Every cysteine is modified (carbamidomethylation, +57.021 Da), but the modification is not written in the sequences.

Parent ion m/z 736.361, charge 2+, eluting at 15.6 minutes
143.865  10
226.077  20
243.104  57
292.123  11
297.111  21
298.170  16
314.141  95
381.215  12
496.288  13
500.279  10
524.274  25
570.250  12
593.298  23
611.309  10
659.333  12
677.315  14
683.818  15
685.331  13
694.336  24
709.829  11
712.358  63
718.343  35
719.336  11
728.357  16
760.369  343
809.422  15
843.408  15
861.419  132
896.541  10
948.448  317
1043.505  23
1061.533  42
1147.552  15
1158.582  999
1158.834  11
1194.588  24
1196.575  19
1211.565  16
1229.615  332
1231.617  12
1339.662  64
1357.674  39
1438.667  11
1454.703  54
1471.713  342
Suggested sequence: NQAPISTPYNNPR
Probability correct: 0.99
Formula: C63H98N20O21
Matched intensity: 89%
Protein: Phosphatidic acid phosphatase type 2/haloperoxidase domain-containing protein (PDIGIT_LOCUS8780, A0A9W4UGS6)
Neutral mass: 1470.707 Da
Matched peaks: y6 760.369 | y7 861.419 | y8 948.448 | y9 1061.533 | y10 1158.582 | y11 1229.615 | y12 1357.674 | b2 243.104 | b3 314.141 | b5 524.274 | b6 611.309 | b7 712.358 | b8 809.422 | y7-H2O 843.408 | y9-H2O 1043.505 | y12-H2O 1339.662 | b2-NH3 226.077 | b6-H2O 593.298 | b7-H2O 694.336 | a5 496.288 | parent 1471.713 | internal PISTPY 659.333

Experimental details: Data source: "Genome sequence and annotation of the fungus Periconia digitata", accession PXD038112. Sample from Periconia digitata. Sample details: strain: Y3 (CNCM I-4278); material: mycelium. The proteins had been digested by trypsin. Note that the instrument was timsTOF Pro.